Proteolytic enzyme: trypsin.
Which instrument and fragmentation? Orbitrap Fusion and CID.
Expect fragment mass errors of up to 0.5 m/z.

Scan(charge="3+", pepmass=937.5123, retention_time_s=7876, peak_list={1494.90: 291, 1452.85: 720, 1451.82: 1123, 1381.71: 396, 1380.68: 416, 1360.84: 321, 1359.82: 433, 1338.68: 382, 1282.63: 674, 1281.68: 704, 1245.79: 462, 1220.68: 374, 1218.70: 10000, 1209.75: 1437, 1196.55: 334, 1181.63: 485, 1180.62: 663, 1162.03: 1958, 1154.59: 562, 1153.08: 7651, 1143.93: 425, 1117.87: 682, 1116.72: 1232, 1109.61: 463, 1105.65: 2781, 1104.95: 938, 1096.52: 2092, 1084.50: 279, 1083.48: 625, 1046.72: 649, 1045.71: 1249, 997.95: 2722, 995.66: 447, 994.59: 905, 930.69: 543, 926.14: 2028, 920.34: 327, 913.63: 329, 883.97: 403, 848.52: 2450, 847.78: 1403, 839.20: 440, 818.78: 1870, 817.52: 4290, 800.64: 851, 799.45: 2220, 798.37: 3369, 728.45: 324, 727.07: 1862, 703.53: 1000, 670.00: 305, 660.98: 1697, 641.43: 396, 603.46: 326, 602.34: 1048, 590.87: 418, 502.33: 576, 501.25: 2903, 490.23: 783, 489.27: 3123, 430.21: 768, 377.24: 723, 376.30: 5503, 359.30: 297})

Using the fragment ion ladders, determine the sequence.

The precursor appears at m/z 937.5123 with charge 3+; its neutral mass is 2809.515 Da.

Reading from the C-terminal end, the y series starts at water plus a proton (19.018):
y1 376.30: +357.28 = K(+229.16)
y2 489.27: +112.97 = L/I
y3 602.34: +113.07 = L/I
y4 703.53: +101.19 = T
y5 817.52: +113.99 = N
y6 930.69: +113.17 = L/I
y7 1045.71: +115.02 = D
y8 1116.72: +71.01 = A
y9 1245.79: +129.07 = E
y10 1359.82: +114.03 = N
Beyond the last y ion, up to the whole peptide (MH+): 1450.70 = an open gap

In the b series, reading runs from the N-terminus and begins at a proton (1.007):
b2 430.21: +429.20 = a gap consistent with A + E, or L/I + S, or T + V, after taking off the terminal +229.16
b3 501.25: +71.04 = A
b ion 798.37: +297.12 = a gap consistent with C(+57.02) + H
b ion 994.59: +196.22 = a gap consistent with P + V
b ion 1109.61: +115.02 = D
b ion 1180.62: +71.01 = A
b ion 1281.68: +101.06 = T
b ion 1338.68: +57.00 = G
b ion 1451.82: +113.14 = L/I

These steps get as far as [429.20]A[297.12][196.22]DATGLNEADLNTLLK(tmt), leaving the gaps open. Mass does not tell L from I, so L stands for either.

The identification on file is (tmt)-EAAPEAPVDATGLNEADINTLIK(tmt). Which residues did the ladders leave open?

429.20: (tmt)-EA, 429.243 by calculation
297.12: PEA, 297.132 by calculation
196.22: PV, 196.121 by calculation
The peptide's calculated mass is 2809.511 Da.

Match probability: 99%
Peak annotations:
m/z 376.30: y1+
m/z 489.27: y2+
m/z 602.34: y3+
m/z 703.53: y4+
m/z 817.52: y5+
m/z 930.69: y6+
m/z 1045.71: y7+
m/z 1116.72: y8+
m/z 1245.79: y9+
m/z 1359.82: y10+
m/z 430.21: b2+
m/z 501.25: b3+
m/z 798.37: b6+
m/z 994.59: b8+
m/z 1109.61: b9+
m/z 1180.62: b10+
m/z 1281.68: b11+
m/z 641.43: b11++
m/z 1338.68: b12+
m/z 670.00: b12++
m/z 1451.82: b13+
m/z 847.78: b15++
m/z 1104.95: b20++
m/z 1162.03: b21++
m/z 913.63: y6-NH3+
m/z 660.98: b12-H2O++
m/z 997.95: b18++ or y17-H2O++
m/z 1096.52: b20-H2O++ or b20-NH3++
m/z 377.24: y1+ 13C
m/z 490.23: y2+ 13C
m/z 502.33: b3+ 13C
m/z 603.46: y3+ 13C
m/z 799.45: b6+ 13C
m/z 995.66: b8+ 13C
m/z 1046.72: y7+ 13C
m/z 1117.87: y8+ 13C
m/z 1181.63: b10+ 13C
m/z 1282.63: b11+ 13C
m/z 1360.84: y10+ 13C
m/z 1452.85: b13+ 13C